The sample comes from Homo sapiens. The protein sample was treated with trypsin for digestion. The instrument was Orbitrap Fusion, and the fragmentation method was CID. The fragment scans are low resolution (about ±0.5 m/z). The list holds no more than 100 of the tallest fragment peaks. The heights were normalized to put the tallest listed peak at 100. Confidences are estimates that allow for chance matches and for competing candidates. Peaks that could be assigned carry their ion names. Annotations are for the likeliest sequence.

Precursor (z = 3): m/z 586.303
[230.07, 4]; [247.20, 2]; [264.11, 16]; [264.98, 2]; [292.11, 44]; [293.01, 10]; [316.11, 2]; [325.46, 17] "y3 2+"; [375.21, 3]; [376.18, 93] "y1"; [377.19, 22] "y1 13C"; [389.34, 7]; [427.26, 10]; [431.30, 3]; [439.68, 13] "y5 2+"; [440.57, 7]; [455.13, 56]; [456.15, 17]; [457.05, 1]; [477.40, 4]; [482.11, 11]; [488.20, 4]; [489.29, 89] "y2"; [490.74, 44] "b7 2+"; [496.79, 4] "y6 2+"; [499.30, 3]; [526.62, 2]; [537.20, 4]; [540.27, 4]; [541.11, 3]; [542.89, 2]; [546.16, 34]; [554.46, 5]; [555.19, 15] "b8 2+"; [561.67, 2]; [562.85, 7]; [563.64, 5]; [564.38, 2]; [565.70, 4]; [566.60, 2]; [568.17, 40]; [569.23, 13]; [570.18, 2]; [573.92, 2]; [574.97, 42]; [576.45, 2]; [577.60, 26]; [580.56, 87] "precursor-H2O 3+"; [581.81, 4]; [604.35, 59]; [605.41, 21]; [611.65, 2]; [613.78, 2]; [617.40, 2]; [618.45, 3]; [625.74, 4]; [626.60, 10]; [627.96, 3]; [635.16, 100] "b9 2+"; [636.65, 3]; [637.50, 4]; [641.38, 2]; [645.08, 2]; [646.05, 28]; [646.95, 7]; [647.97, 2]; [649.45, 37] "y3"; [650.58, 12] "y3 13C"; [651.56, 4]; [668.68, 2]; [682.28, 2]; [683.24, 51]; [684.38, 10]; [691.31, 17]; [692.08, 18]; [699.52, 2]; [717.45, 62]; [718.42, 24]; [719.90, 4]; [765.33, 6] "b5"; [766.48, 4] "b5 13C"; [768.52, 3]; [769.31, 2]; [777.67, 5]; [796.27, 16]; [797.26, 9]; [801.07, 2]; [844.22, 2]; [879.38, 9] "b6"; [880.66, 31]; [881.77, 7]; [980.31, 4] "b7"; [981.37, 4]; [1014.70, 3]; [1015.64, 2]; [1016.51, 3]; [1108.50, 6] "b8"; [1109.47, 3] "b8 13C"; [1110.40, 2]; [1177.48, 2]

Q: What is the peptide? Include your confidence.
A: [TMT6plex]-EGDSFNTQC[Carbamidomethyl]LK[TMT6plex]
Conf.: 99%

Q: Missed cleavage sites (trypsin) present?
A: No.